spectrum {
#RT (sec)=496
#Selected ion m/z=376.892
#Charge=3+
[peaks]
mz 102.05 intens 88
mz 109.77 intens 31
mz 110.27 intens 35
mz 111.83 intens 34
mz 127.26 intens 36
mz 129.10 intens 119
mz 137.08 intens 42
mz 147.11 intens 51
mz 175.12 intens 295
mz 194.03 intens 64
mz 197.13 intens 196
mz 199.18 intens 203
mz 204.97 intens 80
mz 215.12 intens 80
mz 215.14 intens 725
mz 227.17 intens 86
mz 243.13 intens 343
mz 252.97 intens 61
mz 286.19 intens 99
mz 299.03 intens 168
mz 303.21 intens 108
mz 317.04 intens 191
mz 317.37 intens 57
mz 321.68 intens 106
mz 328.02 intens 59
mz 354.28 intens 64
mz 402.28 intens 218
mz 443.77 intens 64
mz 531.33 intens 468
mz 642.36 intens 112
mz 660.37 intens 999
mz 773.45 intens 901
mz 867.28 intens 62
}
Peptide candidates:
1. IELLEEVKR - confident
Molecular formula: C50H89N13O16; Calculated mass: 1127.6550 Da; Explained intensity: 77%; Order not shown by the fragments: I1-E2
Marked peaks:
imm E 102.05
y1 175.12
internal LL-CO 199.18
a2 215.14
internal LL 227.17
b2 243.13
y2-NH3 286.19
y2 303.21
y5-H2O^2 321.68
y3 402.28
y7^2 443.77
y4 531.33
y5-H2O 642.36
y5 660.37
y6 773.45

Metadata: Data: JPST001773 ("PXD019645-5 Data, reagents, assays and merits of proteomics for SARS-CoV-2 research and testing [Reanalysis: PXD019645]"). Deep-scale proteomes of cell line models used in SARS-CoV-2 research (Calu-3, Caco-2, ACE2-transfected A549, Vero E6) and proteome changes upon viral infection of Vero E6 cells, reanalysed here. The proteins were cleaved with trypsin. Instrument: Orbitrap Fusion Lumos.